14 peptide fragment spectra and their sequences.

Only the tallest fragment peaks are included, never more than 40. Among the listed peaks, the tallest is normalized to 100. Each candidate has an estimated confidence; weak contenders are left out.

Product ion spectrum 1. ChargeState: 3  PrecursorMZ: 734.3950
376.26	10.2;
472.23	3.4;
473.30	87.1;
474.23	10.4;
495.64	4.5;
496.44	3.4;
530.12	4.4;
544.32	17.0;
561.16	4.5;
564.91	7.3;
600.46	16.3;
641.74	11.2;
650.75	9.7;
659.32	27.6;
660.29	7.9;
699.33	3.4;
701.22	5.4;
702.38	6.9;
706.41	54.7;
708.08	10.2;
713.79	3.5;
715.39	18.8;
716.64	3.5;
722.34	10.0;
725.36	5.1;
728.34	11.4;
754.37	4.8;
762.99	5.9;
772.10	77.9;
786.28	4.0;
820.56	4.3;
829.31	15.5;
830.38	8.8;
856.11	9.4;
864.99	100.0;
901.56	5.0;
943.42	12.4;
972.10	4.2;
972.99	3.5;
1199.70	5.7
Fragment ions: {"376.26": "y1", "473.30": "y2", "474.23": "y2 iso1", "544.32": "y3", "561.16": "b3", "564.91": "b9++", "600.46": "b10++", "641.74": "b11-H2O++", "650.75": "b11++", "659.32": "y4", "660.29": "y4 iso1", "706.41": "b12-H2O++", "715.39": "b12++", "754.37": "y5-H2O", "762.99": "b13-H2O++", "772.10": "b13++", "820.56": "b14-H2O++", "829.31": "b14++", "856.11": "b15-H2O++", "864.99": "b15++", "901.56": "y6", "943.42": "b7", "1199.70": "b10"}
Ranking:
1. (+229.16)-ESDPATINAATEIDAPK(+229.16) [99%]
Formula: C89[13C]8H159N21[15N]2O34
Calculated mass: 2200.1629 Da
Precursor mass error: +0.1 ppm
Matched intensity: 85%
Protein: Tenascin (Tnc, Q80YX1)
Species: Mus musculus

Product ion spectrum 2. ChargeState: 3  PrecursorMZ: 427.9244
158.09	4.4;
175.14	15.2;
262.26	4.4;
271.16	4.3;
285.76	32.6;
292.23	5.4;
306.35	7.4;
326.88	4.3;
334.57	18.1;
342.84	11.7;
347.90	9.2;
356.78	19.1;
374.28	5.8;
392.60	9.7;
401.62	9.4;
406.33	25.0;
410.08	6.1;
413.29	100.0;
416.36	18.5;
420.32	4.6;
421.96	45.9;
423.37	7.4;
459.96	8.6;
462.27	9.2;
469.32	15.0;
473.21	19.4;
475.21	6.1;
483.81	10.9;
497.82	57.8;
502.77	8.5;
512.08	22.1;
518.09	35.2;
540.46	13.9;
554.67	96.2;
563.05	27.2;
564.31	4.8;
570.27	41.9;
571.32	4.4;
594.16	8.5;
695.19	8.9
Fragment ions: {"158.09": "y1-NH3", "175.14": "y1", "285.76": "y6++", "306.35": "b4++", "347.90": "b5-H2O++", "356.78": "b5++", "416.36": "y4", "420.32": "y9++", "421.96": "precursor-H2O+++", "462.27": "b8++", "473.21": "y5", "497.82": "b9++", "540.46": "b3", "554.67": "b10++", "570.27": "y6", "571.32": "y6 iso1"}
Ranking:
1. (+229.16)-RGPATPGGALR [99%]
Formula: C52[13C]4H97N18[15N]O15
Calculated mass: 1280.7516 Da
Precursor mass error: -0.2 ppm
Matched intensity: 52%
Protein: Small integral membrane protein 39 (Smim39, A0A1B0GST8)
Species: Mus musculus

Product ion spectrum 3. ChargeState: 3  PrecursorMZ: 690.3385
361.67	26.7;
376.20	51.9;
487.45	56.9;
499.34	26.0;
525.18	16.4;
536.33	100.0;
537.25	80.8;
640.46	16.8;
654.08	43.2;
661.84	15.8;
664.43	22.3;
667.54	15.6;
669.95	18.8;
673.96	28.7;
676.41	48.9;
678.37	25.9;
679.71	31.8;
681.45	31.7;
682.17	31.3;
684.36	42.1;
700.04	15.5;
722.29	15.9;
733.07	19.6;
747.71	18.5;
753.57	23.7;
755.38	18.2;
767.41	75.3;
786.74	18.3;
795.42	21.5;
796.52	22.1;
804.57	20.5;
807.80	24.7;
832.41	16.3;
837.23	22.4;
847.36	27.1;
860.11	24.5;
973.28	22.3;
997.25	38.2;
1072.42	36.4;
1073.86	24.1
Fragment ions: {"361.67": "y3++", "376.20": "y1", "487.45": "b6++", "499.34": "y5++", "536.33": "y2", "661.84": "y8++", "684.36": "precursor-H2O+++", "722.29": "y3", "767.41": "b10++", "837.23": "y4", "847.36": "b11++", "860.11": "b5", "973.28": "b6", "997.25": "y5", "1072.42": "b7"}
Ranking:
1. (+229.16)-NNC(+57.02)ELLVC(+57.02)DWC(+57.02)K(+229.16) [99%]
Formula: C82[13C]8H143N21[15N]2O26S3
Calculated mass: 2067.9946 Da
Precursor mass error: -0.4 ppm
Matched intensity: 47%
Protein: Sine oculis-binding protein homolog (Sobp, Q0P5V2)
Species: Mus musculus

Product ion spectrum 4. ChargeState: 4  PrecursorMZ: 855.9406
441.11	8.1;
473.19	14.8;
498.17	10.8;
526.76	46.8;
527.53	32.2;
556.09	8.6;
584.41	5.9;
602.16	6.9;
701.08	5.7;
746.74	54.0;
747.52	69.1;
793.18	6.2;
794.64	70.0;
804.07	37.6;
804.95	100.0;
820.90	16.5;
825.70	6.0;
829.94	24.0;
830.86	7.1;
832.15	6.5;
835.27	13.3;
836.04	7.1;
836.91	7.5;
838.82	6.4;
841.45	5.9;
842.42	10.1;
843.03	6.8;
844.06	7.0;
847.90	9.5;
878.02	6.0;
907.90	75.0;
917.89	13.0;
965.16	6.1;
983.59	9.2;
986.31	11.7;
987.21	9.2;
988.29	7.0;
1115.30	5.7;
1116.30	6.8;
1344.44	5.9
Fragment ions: {"473.19": "y2", "526.76": "y7++", "584.41": "y8++", "794.64": "b12++", "841.45": "y5-NH3", "907.90": "b14++", "917.89": "y14++", "986.31": "b7", "987.21": "b7 iso1"}
Ranking:
1. (+229.16)-IGQMNNVELDDELLDPEVDPPHTFPK(+229.16) [90%]
Formula: C146[13C]8H240N34[15N]2O49S
Calculated mass: 3419.7325 Da
Precursor mass error: +0.2 ppm
Matched intensity: 33%
Protein: H(+)/Cl(-) exchange transporter 7 (Clcn7, O70496)
Species: Mus musculus

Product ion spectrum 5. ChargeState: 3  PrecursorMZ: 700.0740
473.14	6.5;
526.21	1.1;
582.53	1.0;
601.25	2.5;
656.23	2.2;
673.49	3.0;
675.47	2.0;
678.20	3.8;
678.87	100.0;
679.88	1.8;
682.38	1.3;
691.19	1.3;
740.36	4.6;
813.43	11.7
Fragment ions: {"473.14": "y2", "601.25": "y3", "656.23": "b10++", "740.36": "b12-H2O++", "813.43": "b13++"}
Ranking:
1. (+229.16)-AAHSNEVLIFSVQPK(+229.16) [90%]
Formula: C90[13C]8H158N22[15N]2O26
Calculated mass: 2097.1988 Da
Precursor mass error: +0.6 ppm
Matched intensity: 19%
Protein: Kelch domain-containing protein 2 (Klhdc2, Q4G5Y1)
Species: Mus musculus

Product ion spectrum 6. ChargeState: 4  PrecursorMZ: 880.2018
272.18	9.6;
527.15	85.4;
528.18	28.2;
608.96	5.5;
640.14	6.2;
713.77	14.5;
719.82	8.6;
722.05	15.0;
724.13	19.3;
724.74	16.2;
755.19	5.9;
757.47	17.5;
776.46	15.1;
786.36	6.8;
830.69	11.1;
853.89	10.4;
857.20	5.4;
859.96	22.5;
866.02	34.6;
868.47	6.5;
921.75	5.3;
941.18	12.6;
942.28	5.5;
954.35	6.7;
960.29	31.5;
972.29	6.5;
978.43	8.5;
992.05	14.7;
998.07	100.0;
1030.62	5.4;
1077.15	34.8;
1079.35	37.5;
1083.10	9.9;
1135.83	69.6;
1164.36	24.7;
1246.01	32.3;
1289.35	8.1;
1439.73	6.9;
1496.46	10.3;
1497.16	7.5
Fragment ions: {"272.18": "y2", "527.15": "y5", "724.13": "b9++", "755.19": "y7", "866.02": "b12++", "868.47": "b6-H2O", "941.18": "y9", "942.28": "y9 iso1", "954.35": "y25+++", "972.29": "b14++", "1079.35": "b16++", "1135.83": "b17++", "1164.36": "b18++", "1246.01": "b19++", "1289.35": "b20++", "1439.73": "b23++", "1496.46": "b24++"}
Ranking:
1. (+229.16)-VQAENDFGK(+229.16)GPEPDTIIGYSGEDLPSAPR [99%]
Formula: C149[13C]8H243N37[15N]2O52
Calculated mass: 3516.7778 Da
Precursor mass error: +0.1 ppm
Matched intensity: 49%
Protein: Neurofascin (Nfasc, Q810U3)
Species: Mus musculus

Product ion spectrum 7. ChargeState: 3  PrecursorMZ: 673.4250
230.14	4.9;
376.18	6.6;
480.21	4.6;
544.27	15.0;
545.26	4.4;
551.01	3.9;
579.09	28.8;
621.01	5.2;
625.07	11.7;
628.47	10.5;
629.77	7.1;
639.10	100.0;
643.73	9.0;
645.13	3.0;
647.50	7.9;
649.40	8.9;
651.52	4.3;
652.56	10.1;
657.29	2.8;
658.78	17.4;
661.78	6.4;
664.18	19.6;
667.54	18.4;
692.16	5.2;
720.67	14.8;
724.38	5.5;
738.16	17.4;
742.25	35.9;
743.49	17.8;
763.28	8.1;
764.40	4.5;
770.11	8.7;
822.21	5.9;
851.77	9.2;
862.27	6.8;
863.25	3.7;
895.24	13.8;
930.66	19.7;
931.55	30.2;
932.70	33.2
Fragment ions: {"376.18": "y1", "480.21": "b2", "544.27": "y3", "545.26": "y3 iso1", "551.01": "a3", "579.09": "b3 or y7++", "628.47": "y8++", "629.77": "b8-H2O++", "639.10": "b8++", "645.13": "y4", "664.18": "y9++ or a4", "667.54": "precursor-H2O+++", "692.16": "b4", "720.67": "y10++", "724.38": "y5-H2O", "738.16": "b10++", "742.25": "y5", "763.28": "b5", "764.40": "b5 iso1", "770.11": "y11++", "851.77": "y12++", "862.27": "b6", "863.25": "b6 iso1"}
Ranking:
1. (+229.16)-SYVLAVGK(+229.16)PTPAK(+229.16) [99%]
Formula: C86[13C]12H163N18[15N]3O23
Calculated mass: 2017.2544 Da
Precursor mass error: -0.6 ppm
Matched intensity: 62%
Protein: 2-(3-amino-3-carboxypropyl)histidine synthase subunit 2 (Dph2, Q9CR25)
Species: Mus musculus

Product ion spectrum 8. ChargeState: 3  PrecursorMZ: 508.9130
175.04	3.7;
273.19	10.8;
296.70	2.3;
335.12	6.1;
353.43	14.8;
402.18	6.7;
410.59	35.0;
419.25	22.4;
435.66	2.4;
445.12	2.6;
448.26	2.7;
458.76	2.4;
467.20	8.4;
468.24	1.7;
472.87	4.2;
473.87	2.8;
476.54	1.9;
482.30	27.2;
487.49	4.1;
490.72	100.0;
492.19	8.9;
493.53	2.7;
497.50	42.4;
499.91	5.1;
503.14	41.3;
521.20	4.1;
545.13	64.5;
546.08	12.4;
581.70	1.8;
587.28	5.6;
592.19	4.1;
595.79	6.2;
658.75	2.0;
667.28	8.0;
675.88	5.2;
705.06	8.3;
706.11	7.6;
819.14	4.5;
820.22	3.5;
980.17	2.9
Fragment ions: {"175.04": "y1", "273.19": "y4++", "335.12": "y2", "353.43": "y5++ or b4++", "410.59": "b5++ or y6++", "448.26": "y3", "467.20": "y7++", "490.72": "b6++", "521.20": "b2", "545.13": "y4", "546.08": "y4 iso1", "592.19": "b3", "595.79": "b8++", "667.28": "b9-H2O++ or b9-NH3++", "675.88": "b9++", "705.06": "y5", "819.14": "y6", "980.17": "b6"}
Ranking:
1. (+229.16)-YQANNC(+57.02)PIC(+57.02)R [99%]
Formula: C60[13C]4H102N19[15N]O19S2
Calculated mass: 1523.7176 Da
Precursor mass error: -0.3 ppm
Matched intensity: 60%

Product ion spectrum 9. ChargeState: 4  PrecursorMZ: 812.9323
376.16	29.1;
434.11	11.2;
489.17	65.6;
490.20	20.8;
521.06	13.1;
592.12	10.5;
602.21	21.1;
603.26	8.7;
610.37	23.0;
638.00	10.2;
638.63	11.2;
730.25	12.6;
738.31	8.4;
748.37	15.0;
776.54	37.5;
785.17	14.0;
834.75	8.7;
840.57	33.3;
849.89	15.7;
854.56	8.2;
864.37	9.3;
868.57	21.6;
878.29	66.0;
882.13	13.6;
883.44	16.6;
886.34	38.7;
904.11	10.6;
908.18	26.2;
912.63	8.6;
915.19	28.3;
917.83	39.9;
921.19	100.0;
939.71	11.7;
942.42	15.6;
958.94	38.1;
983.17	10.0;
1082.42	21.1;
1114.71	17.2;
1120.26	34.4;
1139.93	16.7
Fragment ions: {"376.16": "y1", "489.17": "y2", "490.20": "y2 iso1", "602.21": "y3", "603.26": "y3 iso1", "730.25": "y4", "785.17": "b5", "849.89": "y13++", "878.29": "y14++", "939.71": "b14++", "942.42": "y15++"}
Ranking:
1. (+229.16)-IVETIC(+57.02)NC(+57.02)FQGPQTDEGVQLQIIK(+229.16) [90%]
Formula: C136[13C]8H236N34[15N]2O44S2
Calculated mass: 3247.6987 Da
Precursor mass error: +0.4 ppm
Matched intensity: 30%
Protein: Brefeldin A-inhibited guanine nucleotide-exchange protein 2 (Arfgef2, A2A5R2)
Species: Mus musculus

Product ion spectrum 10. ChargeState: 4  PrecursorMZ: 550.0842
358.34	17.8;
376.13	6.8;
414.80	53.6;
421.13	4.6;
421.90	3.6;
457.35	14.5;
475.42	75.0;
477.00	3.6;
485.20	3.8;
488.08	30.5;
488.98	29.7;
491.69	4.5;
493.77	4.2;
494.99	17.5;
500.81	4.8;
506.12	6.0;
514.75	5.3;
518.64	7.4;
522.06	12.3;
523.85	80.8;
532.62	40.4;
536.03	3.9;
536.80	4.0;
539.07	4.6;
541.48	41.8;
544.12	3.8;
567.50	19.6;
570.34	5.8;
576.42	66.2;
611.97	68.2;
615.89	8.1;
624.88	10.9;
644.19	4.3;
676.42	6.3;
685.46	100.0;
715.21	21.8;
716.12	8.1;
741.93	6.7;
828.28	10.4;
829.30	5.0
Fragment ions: {"358.34": "y4++ or b5++", "376.13": "y1", "457.35": "y10+++", "475.42": "y6++", "494.99": "y11+++", "523.85": "b8++", "532.62": "y7++", "576.42": "y8++", "611.97": "y9++", "615.89": "b10-H2O++", "624.88": "b10++", "644.19": "b4", "685.46": "y10++", "715.21": "b5", "716.12": "b5 iso1", "828.28": "b6", "829.30": "b6 iso1"}
Ranking:
1. (+229.16)-GPFIAIFASDPHIIIK(+229.16) [99%]
Formula: C101[13C]8H171N21[15N]2O24
Calculated mass: 2196.3076 Da
Precursor mass error: +0.0 ppm
Matched intensity: 67%

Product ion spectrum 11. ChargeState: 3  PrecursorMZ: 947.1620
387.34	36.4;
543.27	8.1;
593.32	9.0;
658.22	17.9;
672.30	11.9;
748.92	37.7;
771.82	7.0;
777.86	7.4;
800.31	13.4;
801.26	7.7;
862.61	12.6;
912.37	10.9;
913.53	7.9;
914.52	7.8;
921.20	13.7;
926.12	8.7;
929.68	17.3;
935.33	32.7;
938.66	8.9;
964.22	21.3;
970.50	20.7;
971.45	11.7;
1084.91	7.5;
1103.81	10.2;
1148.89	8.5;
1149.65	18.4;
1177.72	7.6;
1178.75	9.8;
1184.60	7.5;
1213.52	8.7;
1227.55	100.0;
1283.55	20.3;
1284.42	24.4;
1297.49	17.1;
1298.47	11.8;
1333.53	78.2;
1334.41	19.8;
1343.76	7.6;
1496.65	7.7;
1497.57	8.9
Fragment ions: {"387.34": "y3", "543.27": "y5", "658.22": "b4", "672.30": "y6", "748.92": "b12++", "771.82": "y15++", "777.86": "b13++", "800.31": "y7", "801.26": "y7 iso1", "862.61": "b15-H2O++", "935.33": "b16++", "964.22": "b17++", "970.50": "y9", "971.45": "y9 iso1", "1084.91": "b19++", "1148.89": "b20++", "1177.72": "b21++", "1184.60": "b9", "1227.55": "b22++", "1283.55": "b23++", "1297.49": "b10", "1298.47": "b10 iso1", "1333.53": "b24++", "1343.76": "y13", "1496.65": "b12", "1497.57": "b12 iso1"}
Ranking:
1. (+229.16)-AQTQPDDQAIQAGSTQGLQEGVLVR [90%]
Formula: C116[13C]4H200N35[15N]O43
Calculated mass: 2838.4675 Da
Precursor mass error: -1.2 ppm
Matched intensity: 75%
Protein: A-kinase anchor protein 5 (Akap5, D3YVF0)
Species: Mus musculus

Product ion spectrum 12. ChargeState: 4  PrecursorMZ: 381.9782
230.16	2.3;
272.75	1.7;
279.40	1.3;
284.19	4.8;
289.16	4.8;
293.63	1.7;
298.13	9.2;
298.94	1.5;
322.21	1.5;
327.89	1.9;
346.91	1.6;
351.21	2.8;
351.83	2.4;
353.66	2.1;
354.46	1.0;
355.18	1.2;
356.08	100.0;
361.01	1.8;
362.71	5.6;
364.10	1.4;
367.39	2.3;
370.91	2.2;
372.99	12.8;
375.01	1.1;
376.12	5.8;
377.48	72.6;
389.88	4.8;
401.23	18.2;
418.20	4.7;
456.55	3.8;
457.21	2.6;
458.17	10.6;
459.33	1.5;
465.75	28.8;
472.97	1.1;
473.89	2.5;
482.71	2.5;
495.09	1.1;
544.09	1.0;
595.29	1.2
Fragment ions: {"298.13": "b3++", "362.71": "b4++", "377.48": "precursor-H2O++++", "401.23": "y5++", "458.17": "b2", "459.33": "b2 iso1", "465.75": "y6++"}
Ranking:
1. (+229.16)-IDHETRPAK(+229.16) [98%]
Formula: C61[13C]8H115N17[15N]2O19
Calculated mass: 1523.8826 Da
Precursor mass error: +0.7 ppm
Matched intensity: 44%
Protein: Receptor-type tyrosine-protein phosphatase N2 (Ptprn2, P80560)
Species: Mus musculus

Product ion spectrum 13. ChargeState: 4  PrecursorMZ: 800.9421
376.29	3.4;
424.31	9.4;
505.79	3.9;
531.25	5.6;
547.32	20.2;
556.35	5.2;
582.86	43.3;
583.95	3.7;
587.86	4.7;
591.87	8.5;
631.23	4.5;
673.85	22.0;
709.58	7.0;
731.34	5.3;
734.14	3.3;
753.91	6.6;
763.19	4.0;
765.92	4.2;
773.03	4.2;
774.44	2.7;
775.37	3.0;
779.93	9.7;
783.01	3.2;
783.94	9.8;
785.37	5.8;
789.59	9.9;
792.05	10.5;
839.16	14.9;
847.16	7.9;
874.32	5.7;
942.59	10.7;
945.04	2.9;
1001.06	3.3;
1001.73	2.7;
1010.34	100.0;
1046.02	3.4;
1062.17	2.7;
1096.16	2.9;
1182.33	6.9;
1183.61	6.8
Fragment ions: {"424.31": "y4++ or b5++", "531.25": "y6++", "582.86": "b8-H2O++ or y13+++", "587.86": "y7++", "591.87": "b8++", "673.85": "y16+++", "734.14": "b4", "789.59": "y11++", "839.16": "y12++", "874.32": "y13++", "1010.34": "b6", "1096.16": "y18++", "1182.33": "b8"}
Ranking:
1. (+229.16)-DIEFIYTAPSSAVC(+57.02)GVSLDVGGK(+229.16)K(+229.16) [99%]
Formula: C135[13C]12H237N30[15N]3O43S
Calculated mass: 3199.7407 Da
Precursor mass error: -0.5 ppm
Matched intensity: 60%
Protein: Metalloproteinase inhibitor 2 (Timp2, P25785)
Species: Mus musculus

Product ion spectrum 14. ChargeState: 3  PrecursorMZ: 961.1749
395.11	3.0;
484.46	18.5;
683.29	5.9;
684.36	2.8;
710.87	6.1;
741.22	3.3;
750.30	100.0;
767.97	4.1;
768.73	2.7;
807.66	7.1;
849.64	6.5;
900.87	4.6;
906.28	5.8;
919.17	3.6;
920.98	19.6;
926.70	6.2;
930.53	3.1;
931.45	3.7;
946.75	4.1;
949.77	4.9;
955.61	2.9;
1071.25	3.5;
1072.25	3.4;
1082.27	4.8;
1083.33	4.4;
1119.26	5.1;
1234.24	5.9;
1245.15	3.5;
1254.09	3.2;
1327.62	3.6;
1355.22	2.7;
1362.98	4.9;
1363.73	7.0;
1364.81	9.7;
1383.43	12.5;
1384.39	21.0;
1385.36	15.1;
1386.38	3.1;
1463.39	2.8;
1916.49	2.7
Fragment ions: {"484.46": "y4++", "683.29": "b9-H2O++", "750.30": "y9++", "919.17": "b5", "1082.27": "b6", "1383.43": "b9", "1384.39": "y8-NH3", "1385.36": "y8-NH3 iso1"}
Ranking:
1. (+229.16)-WTEC(+57.02)LYSVDPATFDAYK(+229.16)K(+229.16) [90%]
Formula: C125[13C]12H204N25[15N]3O37S
Calculated mass: 2880.4977 Da
Precursor mass error: +1.8 ppm
Matched intensity: 54%
Protein: Oxysterol-binding protein-related protein 1 (Osbpl1a, Q91XL9)
Species: Mus musculus

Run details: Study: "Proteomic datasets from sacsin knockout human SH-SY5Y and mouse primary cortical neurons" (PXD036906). The sample derives from Mus musculus. Cleavage enzyme: trypsin. The spectra were recorded with CID fragmentation. Fragments were measured at unit resolution, so match them within 0.5 m/z.